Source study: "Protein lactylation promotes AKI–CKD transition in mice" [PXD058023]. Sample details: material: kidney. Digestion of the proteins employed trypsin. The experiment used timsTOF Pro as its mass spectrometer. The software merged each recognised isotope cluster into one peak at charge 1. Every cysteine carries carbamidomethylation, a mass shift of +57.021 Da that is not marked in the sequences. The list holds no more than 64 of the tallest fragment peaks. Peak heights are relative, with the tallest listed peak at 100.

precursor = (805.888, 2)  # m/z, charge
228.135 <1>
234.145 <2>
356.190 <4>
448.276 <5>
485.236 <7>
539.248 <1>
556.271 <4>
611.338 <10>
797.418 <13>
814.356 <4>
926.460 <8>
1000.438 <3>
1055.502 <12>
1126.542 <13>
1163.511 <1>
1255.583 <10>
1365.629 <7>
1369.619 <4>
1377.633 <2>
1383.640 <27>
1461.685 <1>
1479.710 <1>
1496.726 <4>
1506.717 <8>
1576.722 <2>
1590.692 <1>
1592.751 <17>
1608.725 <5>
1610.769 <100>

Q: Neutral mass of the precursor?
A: The m/z less the proton mass (1.00728), all multiplied by 2, is 1609.761 Da.

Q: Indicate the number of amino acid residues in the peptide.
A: Peptide length = 12 residues.

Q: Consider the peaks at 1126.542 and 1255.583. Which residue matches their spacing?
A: The residue matching the gap of 129.041 is glutamate (E), residue mass 129.043.

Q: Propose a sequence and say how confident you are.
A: NLQEAEEWYK[hydroxyisobutyryl]SK
Estimated confidence: fairly high

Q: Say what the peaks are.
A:
- y2, 234.145
- y3, 448.276
- y4, 611.338
- y5, 797.418
- y6, 926.460
- y7, 1055.502
- y8, 1126.542
- y9, 1255.583
- y10, 1383.640
- y11, 1496.726
- b2, 228.135
- b3, 356.190
- b4, 485.236
- b5, 556.271
- b7, 814.356
- b8, 1000.438
- b10, 1377.633
- y10-H2O, 1365.629
- y11-NH3, 1479.710
- b5-NH3, 539.248
- prec, 1610.769